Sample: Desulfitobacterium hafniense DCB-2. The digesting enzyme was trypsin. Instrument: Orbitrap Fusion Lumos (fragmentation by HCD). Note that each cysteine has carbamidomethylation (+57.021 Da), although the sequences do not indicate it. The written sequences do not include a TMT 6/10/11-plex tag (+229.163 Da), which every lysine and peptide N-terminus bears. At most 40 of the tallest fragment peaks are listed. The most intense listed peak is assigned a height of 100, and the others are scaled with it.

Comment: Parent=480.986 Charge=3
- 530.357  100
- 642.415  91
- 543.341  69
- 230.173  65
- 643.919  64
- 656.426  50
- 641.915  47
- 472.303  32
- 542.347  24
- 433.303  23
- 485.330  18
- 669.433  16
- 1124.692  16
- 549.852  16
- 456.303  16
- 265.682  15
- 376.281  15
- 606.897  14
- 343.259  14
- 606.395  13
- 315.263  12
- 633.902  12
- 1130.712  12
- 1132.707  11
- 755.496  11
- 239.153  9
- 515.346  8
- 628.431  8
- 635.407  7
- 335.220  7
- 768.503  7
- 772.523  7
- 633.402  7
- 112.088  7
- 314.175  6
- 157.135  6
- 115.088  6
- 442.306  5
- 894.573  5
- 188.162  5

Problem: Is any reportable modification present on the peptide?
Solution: No.

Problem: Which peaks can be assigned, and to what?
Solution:
  530.357 y3+
  543.341 b3+
  230.173 cleaved tag
  656.426 b4+
  472.303 b2+
  433.303 y2+
  485.330 y7++
  669.433 y4-NH3+
  549.852 y8++
  456.303 b6++
  265.682 y3++
  376.281 y1+
  343.259 b1+
  315.263 a1+
  755.496 b5+
  515.346 a3+
  628.431 a4+
  335.220 y4-NH3++
  768.503 y5-NH3+
  112.088 R-NH3 immonium
  314.175 internal EAI
  894.573 b6-NH3+

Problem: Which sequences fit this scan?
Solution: IEAIVRPGK
Estimated probability: 99%

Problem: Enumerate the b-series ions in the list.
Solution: b1, b2, b3, b4, b5 and b6.

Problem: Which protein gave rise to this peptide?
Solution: Nitrogen regulatory protein P-II (Dhaf_1065, B8FZQ1), residues 4 to 12.

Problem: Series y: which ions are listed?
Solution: y1, y2, y3, y7 and y8.

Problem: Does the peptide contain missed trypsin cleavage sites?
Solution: None.